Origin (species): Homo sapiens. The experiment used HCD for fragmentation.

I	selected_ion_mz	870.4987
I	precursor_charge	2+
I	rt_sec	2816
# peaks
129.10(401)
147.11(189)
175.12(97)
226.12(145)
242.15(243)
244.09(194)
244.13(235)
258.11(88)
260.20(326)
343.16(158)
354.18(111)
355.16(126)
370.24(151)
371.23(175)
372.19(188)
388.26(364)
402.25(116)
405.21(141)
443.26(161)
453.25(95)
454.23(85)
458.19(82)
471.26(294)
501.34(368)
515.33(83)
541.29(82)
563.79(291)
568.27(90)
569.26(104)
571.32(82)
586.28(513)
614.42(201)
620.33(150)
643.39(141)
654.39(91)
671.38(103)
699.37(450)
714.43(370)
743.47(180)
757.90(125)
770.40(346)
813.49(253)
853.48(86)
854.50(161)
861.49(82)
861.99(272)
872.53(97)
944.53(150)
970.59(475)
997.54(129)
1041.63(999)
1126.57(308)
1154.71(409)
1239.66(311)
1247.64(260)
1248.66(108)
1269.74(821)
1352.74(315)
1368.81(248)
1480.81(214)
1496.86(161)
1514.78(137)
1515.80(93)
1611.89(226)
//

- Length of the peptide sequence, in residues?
  15 residues long.

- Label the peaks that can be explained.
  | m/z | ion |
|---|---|
| 129.10 | y1-H2O |
| 147.11 | y1 |
| 226.12 | b2-H2O |
| 242.15 | int LQ |
| 244.09 | int DQ |
| 244.13 | b2 |
| 258.11 | int QE |
| 260.20 | y2 |
| 343.16 | int DQV |
| 354.18 | b3-H2O |
| 355.16 | b3-NH3 |
| 370.24 | y3-H2O |
| 371.23 | y3-NH3 |
| 372.19 | b3 |
| 388.26 | y3 |
| 443.26 | a4 |
| 453.25 | b4-H2O |
| 454.23 | b4-NH3 |
| 458.19 | int DQVD |
| 471.26 | b4 |
| 501.34 | y4 |
| 563.79 | b10(2+) |
| 568.27 | b5-H2O |
| 569.26 | b5-NH3 |
| 586.28 | b5 |
| 614.42 | y5 |
| 620.33 | b11(2+) |
| 671.38 | a6 |
| 699.37 | b6 |
| 743.47 | y6 |
| 770.40 | b7 |
| 854.50 | y7-NH3 |
| 861.49 | parent-H2O(2+) |
| 861.99 | parent-NH3(2+) |
| 970.59 | y8 |
| 997.54 | b9 |
| 1041.63 | y9 |
| 1126.57 | b10 |
| 1154.71 | y10 |
| 1239.66 | b11 |
| 1269.74 | y11 |
| 1352.74 | b12 |
| 1368.81 | y12 |
| 1480.81 | b13 |
| 1496.86 | y13 |
| 1611.89 | y14 |

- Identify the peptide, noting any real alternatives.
  KDQVDIAVQELLQLK
ID confidence: 99%

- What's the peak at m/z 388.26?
  You are looking at y3 at m/z 388.26, which corresponds to the last 3 residues (QLK), charge 1+.

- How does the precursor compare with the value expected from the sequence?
  Compared with the calculated m/z (870.4987), the error amounts to 0.0 ppm.

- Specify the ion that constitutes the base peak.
  m/z 1041.63: y9, the last 9 residues (AVQELLQLK), charge 1+.